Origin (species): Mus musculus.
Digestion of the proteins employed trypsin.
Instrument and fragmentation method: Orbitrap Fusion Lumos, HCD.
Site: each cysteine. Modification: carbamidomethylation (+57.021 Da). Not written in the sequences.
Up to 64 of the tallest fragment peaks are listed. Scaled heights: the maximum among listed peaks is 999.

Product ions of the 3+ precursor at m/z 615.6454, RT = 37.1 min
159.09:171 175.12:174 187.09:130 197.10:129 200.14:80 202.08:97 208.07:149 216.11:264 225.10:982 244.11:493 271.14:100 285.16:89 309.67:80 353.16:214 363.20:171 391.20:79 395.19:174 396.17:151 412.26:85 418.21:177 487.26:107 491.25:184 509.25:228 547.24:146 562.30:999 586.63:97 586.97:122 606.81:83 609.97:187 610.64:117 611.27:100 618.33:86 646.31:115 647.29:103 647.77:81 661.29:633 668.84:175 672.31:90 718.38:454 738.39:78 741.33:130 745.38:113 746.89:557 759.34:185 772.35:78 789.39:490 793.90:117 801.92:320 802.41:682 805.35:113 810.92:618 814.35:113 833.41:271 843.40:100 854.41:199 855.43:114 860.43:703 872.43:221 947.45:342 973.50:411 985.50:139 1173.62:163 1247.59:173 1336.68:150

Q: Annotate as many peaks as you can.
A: 175.12: y1 +R | 418.21: y4 +GGE | 547.24: y5 +E | 661.29: y6 +N | 789.39: y7 +K | 395.19: y7 2+ | 860.43: y8 +A | 973.50: y9 +L | 487.26: y9 2+ | 1173.62: y11 +SL | 1336.68: y12 +Y | 668.84: y12 2+ | 718.38: y13 2+ +V | 746.89: y14 2+ +G | 810.92: y15 2+ +Q | 586.63: y16 3+ +H | 225.10: b2 +SH | 353.16: b3 +Q | 509.25: b5 +GV | 672.31: b6 +Y | 759.34: b7 +S | 872.43: b8 +L | 985.50: b9 +L | 772.35: y7-NH3 | 843.40: y8-NH3 | 738.39: y14-NH3 2+ | 801.92: y15-H2O 2+ | 802.41: y15-NH3 2+ | 741.33: b7-H2O | 854.41: b8-H2O | 197.10: a2 | 609.97: parent-NH3 3+ | 200.14: int AK | 285.16: int QGV | 586.97: y16 3+ M+1

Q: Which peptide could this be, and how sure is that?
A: SHQGVYSLLAKNEGGER
Confidence: secure
Not ruled out: n/a